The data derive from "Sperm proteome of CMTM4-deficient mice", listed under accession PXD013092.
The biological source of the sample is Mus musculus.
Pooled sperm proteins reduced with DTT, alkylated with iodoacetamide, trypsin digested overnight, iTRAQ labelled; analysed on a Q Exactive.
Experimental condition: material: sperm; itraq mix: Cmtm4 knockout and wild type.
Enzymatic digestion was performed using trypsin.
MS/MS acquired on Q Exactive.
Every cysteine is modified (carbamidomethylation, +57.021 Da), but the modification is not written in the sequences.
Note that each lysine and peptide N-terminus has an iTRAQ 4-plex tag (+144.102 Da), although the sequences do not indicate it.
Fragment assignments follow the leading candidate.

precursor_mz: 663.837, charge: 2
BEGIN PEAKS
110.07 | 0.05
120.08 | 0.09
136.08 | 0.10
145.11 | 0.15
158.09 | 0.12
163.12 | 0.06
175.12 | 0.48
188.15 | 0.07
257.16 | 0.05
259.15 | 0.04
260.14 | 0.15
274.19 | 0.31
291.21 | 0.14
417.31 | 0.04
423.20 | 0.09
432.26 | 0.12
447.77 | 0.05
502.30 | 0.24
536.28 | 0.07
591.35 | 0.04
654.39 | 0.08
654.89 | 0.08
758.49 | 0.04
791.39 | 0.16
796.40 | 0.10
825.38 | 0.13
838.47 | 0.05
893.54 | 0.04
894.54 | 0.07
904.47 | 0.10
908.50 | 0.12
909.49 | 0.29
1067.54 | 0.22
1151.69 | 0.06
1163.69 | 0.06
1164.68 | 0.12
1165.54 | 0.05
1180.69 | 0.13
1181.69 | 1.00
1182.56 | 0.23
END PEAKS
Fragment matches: 175.12 (y1); 274.19 (y2); 502.30 (y4); 791.39 (y7); 904.47 (y8); 1067.54 (y9); 260.14 (b1); 423.20 (b2); 536.28 (b3); 825.38 (b6); 158.09 (y1-17); 257.16 (y2-17); 136.08 (imm(Y)); 145.11 (whole tag)
Top hit: N[+0.9840]YLSSDVEVR (confidence 0.99)
Mods: deamidation on N1
Calculated monoisotopic mass: 1325.6585 Da
Matched intensity: 42%
Bonds covered: 6 of 9
From protein: Glycerol-3-phosphate dehydrogenase, mitochondrial (Gpd2, Q64521)
Precursor neutral mass: 1325.659 Da